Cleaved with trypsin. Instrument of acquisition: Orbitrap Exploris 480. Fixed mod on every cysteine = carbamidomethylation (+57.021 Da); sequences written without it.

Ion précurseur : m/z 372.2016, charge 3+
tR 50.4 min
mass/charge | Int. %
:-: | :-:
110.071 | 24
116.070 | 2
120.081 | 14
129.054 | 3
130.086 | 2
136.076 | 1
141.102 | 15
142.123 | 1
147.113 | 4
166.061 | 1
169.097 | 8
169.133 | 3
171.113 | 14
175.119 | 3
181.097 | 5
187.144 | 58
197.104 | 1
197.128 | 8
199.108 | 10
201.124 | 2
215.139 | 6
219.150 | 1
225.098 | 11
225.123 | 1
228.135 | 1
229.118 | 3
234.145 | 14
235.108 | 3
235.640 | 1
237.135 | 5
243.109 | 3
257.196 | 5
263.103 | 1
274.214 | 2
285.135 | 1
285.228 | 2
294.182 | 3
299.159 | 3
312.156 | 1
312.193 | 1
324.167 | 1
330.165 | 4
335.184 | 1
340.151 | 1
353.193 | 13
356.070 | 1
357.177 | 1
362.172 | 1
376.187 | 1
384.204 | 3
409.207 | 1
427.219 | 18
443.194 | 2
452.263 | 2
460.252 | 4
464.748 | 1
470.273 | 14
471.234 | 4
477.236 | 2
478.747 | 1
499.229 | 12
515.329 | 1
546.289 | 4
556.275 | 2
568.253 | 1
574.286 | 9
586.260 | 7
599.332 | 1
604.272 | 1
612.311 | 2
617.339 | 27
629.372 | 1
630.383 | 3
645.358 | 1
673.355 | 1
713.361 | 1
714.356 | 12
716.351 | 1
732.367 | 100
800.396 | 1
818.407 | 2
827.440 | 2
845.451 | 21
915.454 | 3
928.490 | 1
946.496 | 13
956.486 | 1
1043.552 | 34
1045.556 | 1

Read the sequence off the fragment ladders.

Precursor (3+) at m/z 372.2016: neutral mass 1113.583 Da.

y ladder, read from the C-terminal end, beginning with water plus a proton (19.018):
y1 147.113: +128.095 = K
y2 234.145: +87.032 = S
y4 470.273: +236.128 = possibly H + V (order not shown)
y5 617.339: +147.066 = F
y6 732.367: +115.028 = D
y7 845.451: +113.084 = L/I
y8 946.496: +101.045 = T
y9 1043.552: +97.056 = P
What is left from the last y ion to MH+: 71.04 = A

Combined: APTLDF[gap 236.128]SK. These steps give only the mass of each gap. Each L may be isoleucine.

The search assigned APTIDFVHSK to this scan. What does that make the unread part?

Gap 236.128 -> VH (236.127)
The whole peptide comes to 1113.582 Da, against 1113.583 measured.

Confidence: secure
Explained peaks: 110.071 [imm(H)]; 120.081 [imm(F)]; 130.086 [y1-NH3]; 141.102 [a2]; 147.113 [y1]; 169.097 [b2]; 171.113 [PT-CO internal]; 181.097 [PT-H2O internal]; 187.144 [TI-CO internal]; 197.104 [HS-CO internal]; 197.128 [TI-H2O internal]; 199.108 [PT internal]; 201.124 [ID-CO internal]; 215.139 [TI internal]; 225.098 [HS internal]; 229.118 [ID internal]; 234.145 [y2]; 235.108 [DF-CO internal]; 235.640 [y4 2+]; 237.135 [VH internal]; 263.103 [DF internal]; 294.182 [PTI-H2O internal]; 312.156 [TID-H2O internal]; 312.193 [PTI internal]; 324.167 [VHS internal]; 330.165 [TID internal]; 353.193 [y3-H2O]; 362.172 [DFV internal]; 376.187 [IDF internal]; 384.204 [FVH internal]; 427.219 [PTID internal]; 452.263 [y4-H2O]; 464.748 [y8-H2O 2+]; 470.273 [y4]; 471.234 [FVHS internal]; 477.236 [TIDF internal]; 499.229 [DFVH internal]; 574.286 [PTIDF internal]; 599.332 [y5-H2O]; 617.339 [y5]; 673.355 [PTIDFV internal]; 714.356 [y6-H2O]; 732.367 [y6]; 827.440 [y7-H2O]; 845.451 [y7]; 928.490 [y8-H2O]; 946.496 [y8]; 1043.552 [y9]